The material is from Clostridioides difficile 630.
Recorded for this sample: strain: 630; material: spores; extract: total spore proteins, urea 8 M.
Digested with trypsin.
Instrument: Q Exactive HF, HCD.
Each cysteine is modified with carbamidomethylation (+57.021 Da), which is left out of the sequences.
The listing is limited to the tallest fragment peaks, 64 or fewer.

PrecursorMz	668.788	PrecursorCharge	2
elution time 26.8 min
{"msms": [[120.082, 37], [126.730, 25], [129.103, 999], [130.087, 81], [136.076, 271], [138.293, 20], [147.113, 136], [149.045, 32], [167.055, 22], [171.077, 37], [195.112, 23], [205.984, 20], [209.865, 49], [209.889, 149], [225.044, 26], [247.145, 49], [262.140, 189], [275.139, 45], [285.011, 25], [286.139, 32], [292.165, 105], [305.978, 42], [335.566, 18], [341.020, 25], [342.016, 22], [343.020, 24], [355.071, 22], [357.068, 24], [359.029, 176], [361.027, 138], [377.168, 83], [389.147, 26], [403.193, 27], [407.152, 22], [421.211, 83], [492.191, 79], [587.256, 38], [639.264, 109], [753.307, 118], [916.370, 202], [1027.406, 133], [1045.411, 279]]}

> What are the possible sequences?
YKEYNFDDDK
Confidence: 0.99
Competing matches: -

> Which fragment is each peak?
y1-H2O (129.10), y8 (1045.41), immonium Y (136.08), y7 (916.37), y2 (262.14), y1 (147.11), y8-H2O (1027.41), y6 (753.31), y5 (639.26), b2 (292.17), b3 (421.21), y3 (377.17), y1-NH3 (130.09), y4 (492.19), b2-NH3 (275.14), y9++ (587.26), immonium F (120.08), b3-H2O (403.19)

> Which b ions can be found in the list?
b2 and b3.

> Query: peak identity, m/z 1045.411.
The peak at m/z 1045.411 is y8: the last 8 residues (EYNFDDDK), charge 1+.

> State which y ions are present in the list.
y1, y2, y3, y4, y5, y6, y7, y8 and y9.

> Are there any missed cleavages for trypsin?
Missed cleavages: 1; C-terminal to K2.